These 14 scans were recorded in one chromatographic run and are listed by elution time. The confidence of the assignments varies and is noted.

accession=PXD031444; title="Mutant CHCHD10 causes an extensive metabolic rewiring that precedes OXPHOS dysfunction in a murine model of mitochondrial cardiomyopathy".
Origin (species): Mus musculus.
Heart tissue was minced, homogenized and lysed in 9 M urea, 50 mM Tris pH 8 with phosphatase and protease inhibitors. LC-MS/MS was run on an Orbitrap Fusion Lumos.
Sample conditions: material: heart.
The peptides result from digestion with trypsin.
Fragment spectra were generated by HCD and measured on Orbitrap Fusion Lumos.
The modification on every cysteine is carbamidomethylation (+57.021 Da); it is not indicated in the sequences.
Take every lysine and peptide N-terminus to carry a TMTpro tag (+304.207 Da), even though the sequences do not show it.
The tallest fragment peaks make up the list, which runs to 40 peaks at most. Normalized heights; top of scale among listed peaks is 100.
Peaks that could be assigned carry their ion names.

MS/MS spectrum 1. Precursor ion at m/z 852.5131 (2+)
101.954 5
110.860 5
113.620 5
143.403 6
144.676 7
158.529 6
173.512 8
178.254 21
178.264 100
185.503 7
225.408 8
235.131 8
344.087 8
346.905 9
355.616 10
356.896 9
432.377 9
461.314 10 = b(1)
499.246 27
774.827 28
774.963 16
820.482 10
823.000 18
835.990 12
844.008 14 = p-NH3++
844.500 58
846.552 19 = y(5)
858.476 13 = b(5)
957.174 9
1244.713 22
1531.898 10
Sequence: RPQGDKAPAR
Confidence: tentative, 60%
Could also be: something unlisted [tentative, 40%]

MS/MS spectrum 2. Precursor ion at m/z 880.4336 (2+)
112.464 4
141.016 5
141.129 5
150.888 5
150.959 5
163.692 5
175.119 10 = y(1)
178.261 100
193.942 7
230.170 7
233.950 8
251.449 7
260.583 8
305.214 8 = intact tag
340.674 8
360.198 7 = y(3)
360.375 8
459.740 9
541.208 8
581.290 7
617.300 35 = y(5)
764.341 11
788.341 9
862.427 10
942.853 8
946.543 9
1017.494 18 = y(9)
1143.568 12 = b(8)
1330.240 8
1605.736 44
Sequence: GHEDTIADQEANR
Confidence: fairly confident, 90%
Modified residues: only the fixed ones; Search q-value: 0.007; Species: Mus musculus

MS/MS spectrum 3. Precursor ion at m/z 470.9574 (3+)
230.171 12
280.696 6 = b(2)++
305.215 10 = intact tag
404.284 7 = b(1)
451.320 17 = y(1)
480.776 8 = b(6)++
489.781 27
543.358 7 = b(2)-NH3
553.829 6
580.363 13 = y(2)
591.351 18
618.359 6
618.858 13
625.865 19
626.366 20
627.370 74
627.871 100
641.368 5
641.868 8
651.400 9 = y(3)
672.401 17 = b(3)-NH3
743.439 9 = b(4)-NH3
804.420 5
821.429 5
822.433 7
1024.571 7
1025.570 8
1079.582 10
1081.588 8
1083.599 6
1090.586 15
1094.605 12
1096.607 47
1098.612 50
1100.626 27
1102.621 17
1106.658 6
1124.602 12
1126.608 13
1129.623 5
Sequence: VREAAEK
Confidence: fairly confident, 90%
Modified residues: only the fixed ones; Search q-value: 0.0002; Species: Mus musculus

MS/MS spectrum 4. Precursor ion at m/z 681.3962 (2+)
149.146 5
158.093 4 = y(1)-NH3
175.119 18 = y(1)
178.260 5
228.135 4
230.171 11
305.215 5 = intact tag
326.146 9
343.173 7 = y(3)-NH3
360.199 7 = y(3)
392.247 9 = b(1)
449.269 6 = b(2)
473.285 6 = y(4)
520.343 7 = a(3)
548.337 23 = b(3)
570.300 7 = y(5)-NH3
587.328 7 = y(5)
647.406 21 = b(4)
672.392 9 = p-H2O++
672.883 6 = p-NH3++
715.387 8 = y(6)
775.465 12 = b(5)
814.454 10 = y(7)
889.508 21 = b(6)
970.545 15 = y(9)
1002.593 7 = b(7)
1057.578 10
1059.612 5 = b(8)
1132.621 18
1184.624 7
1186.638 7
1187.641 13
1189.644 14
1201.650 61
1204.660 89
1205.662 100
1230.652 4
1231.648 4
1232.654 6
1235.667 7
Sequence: SGVVQNIGQR
Confidence: confident, 99%
Modified residues: only the fixed ones; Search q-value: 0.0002; Species: Mus musculus

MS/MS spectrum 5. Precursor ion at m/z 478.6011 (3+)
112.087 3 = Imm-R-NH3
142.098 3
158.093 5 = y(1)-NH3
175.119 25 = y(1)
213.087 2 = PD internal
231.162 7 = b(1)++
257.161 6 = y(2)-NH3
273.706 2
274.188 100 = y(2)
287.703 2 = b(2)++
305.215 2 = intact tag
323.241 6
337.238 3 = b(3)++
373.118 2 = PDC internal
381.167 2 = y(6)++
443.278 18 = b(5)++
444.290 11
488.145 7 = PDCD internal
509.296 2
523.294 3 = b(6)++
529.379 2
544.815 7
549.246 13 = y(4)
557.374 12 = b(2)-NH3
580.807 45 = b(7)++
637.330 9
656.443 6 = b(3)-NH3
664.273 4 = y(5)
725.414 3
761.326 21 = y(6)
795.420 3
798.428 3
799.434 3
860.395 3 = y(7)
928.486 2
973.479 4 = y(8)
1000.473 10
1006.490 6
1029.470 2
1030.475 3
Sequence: RLVPDCDVR
Confidence: confident, 99%
Modified residues: only the fixed ones; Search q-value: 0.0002; Species: Mus musculus

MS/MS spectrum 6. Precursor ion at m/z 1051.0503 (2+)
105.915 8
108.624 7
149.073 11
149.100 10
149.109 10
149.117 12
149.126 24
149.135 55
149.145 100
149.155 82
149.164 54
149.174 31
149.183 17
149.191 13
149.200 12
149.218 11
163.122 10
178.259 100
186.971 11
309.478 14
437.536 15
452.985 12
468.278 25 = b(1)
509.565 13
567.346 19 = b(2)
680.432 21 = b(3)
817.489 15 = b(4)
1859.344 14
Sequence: YVLHCQGTEEEK
Confidence: fairly confident, 90%
Modified residues: only the fixed ones; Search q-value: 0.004; Species: Mus musculus

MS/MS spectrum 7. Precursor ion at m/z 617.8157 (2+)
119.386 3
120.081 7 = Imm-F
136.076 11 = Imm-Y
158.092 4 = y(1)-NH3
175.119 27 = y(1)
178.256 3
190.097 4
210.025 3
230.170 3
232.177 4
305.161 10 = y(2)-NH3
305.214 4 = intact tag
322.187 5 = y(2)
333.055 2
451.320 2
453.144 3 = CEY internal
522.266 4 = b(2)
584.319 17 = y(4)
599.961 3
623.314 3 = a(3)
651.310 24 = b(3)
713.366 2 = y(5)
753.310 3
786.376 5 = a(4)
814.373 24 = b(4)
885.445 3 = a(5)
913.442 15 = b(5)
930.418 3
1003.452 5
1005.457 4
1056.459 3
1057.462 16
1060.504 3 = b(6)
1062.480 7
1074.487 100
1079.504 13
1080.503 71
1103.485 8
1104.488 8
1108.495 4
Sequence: GCEYVFR
Confidence: confident, 99%
Modified residues: only the fixed ones; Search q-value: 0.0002; Species: Mus musculus

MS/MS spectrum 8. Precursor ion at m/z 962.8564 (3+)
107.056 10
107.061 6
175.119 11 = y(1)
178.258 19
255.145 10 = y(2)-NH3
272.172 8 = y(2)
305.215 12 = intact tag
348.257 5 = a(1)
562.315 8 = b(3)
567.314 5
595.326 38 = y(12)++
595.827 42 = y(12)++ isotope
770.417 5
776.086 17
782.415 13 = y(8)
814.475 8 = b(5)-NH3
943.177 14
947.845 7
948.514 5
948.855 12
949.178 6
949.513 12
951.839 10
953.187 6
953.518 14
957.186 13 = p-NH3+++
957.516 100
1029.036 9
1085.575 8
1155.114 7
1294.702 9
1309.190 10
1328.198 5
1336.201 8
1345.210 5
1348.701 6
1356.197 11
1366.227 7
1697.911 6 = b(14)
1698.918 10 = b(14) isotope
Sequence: AADRLPNLASPSAEGPPRPSPGTAPR
Confidence: tentative, 60%
Could also be: something unlisted [tentative, 40%]

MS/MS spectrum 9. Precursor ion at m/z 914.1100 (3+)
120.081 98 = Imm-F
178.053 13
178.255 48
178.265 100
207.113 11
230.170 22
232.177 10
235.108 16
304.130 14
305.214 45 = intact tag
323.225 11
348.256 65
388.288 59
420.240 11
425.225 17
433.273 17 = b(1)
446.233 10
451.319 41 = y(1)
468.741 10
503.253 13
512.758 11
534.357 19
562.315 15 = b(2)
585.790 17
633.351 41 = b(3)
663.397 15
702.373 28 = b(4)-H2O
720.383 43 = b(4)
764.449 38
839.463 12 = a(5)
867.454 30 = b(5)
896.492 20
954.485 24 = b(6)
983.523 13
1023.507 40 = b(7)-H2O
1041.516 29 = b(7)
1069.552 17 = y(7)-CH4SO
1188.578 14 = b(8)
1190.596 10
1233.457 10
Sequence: QEASFSSFSSSSASSM(ox)TEMK
Confidence: tentative, 60%
Could also be: QEASFSSFSSSSASSMTEM(ox)K [doubtful, 30%]
Species: Mus musculus

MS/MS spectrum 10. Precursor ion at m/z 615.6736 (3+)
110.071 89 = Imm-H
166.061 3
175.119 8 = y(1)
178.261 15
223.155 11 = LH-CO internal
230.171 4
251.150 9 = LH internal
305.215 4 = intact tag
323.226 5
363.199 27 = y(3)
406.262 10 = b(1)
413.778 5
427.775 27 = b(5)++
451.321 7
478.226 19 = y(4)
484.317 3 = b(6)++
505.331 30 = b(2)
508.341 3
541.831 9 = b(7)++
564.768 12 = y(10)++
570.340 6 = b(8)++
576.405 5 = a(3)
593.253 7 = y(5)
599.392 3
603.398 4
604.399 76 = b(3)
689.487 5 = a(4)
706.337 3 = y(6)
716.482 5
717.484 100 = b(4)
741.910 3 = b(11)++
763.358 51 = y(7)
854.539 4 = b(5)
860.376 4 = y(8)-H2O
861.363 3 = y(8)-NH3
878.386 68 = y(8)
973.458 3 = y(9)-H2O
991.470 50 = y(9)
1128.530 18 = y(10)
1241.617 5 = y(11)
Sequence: TVVLHIDGLDDTSR
Confidence: confident, 99%
Modified residues: only the fixed ones; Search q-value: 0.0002; Species: Mus musculus

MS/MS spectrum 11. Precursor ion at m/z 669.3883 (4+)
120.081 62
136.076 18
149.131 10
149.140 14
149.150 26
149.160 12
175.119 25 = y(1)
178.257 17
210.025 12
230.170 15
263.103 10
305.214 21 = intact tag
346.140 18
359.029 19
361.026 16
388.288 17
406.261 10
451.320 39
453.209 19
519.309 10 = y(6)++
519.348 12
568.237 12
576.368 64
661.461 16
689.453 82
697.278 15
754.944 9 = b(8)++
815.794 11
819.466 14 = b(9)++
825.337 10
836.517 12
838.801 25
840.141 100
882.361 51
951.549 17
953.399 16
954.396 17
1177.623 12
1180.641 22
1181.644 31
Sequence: KLEGELTEEVEMAKR
Confidence: tentative, 60%
Could also be: something unlisted [tentative, 40%]

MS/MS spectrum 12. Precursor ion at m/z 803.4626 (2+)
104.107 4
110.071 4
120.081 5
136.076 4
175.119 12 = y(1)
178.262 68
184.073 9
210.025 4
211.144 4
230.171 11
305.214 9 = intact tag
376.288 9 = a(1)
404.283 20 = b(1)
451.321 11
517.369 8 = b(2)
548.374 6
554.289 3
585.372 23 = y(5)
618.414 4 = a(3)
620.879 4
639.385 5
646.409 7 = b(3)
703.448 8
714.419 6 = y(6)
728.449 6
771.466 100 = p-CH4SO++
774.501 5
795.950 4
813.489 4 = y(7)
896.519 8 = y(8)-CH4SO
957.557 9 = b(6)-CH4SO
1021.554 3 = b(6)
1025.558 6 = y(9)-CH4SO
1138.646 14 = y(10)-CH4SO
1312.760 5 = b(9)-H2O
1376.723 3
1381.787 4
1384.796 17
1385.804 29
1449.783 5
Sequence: VLEM(ox)VEPLVTR
Confidence: confident, 99%
Modified residues: oxidation on M4; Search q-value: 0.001; Species: Mus musculus

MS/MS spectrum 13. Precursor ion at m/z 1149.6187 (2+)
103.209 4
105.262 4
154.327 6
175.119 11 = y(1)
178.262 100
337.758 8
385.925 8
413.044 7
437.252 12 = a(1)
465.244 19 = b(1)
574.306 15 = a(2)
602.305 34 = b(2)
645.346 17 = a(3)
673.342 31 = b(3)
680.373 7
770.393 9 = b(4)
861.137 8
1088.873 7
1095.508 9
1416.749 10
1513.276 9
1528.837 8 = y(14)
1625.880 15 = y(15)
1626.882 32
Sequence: CHAPLAQAQALVTSELER
Confidence: fairly confident, 90%
Modified residues: only the fixed ones; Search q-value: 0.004; Species: Mus musculus

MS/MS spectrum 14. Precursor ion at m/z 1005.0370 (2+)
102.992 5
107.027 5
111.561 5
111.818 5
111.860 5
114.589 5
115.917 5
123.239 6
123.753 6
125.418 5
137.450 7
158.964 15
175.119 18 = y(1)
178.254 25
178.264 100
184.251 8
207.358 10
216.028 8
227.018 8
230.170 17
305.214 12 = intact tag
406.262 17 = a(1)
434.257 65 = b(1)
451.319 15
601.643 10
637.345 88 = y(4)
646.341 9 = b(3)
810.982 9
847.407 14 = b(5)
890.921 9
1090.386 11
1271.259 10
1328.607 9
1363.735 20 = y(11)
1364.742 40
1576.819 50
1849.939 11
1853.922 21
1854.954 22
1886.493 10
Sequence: EPDSNVIVVDWLYR
Confidence: fairly confident, 90%
Modified residues: only the fixed ones; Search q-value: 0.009; Species: Mus musculus